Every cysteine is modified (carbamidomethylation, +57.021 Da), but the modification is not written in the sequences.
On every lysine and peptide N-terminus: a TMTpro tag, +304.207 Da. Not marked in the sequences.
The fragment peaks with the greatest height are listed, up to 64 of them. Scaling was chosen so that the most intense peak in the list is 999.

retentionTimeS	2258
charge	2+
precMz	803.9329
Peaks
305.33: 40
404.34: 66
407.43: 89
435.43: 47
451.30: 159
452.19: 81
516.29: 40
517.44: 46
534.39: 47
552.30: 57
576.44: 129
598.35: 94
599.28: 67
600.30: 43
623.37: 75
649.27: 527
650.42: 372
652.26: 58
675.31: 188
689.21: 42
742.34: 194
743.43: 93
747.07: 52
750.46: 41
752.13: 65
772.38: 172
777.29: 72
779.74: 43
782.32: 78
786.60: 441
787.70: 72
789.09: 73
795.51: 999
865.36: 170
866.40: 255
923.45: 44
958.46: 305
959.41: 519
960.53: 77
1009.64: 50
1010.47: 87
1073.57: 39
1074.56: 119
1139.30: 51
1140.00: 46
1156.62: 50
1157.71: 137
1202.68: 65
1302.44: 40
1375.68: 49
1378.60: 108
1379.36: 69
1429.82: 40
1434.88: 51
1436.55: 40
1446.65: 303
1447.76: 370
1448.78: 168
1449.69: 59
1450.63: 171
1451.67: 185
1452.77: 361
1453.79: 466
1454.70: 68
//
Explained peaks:
649.27 → b3
958.46 → y6
742.34 → y4
865.36 → b5
451.30 → y1
598.35 → y2
743.43 → y4 M+1
1156.62 → b8
534.39 → b2
516.29 → b2-H2O
1073.57 → y7
Sequence: TQDSEGSFK [98%]
Modified residues: only the fixed ones | Share of listed intensity explained: 19% | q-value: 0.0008

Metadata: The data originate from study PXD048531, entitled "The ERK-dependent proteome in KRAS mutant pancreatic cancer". Species of origin: Homo sapiens. The study maps ERK-dependent protein and phosphosite changes in KRAS mutant pancreatic cancer cell lines treated with the selective ERK1/2 inhibitor SCH772984 or DMSO for 1 and 24 h. Each cell line forms one TMTpro 16-plex set (quadruplicates per condition and time), fractionated by high-pH reversed phase and analysed for global proteome and Fe-NTA/TiO2-enriched phosphoproteome. Peptides were generated by digestion with trypsin. Instrument: Orbitrap Fusion Lumos, CID. Fragments were measured at unit resolution, so match them within 0.5 m/z.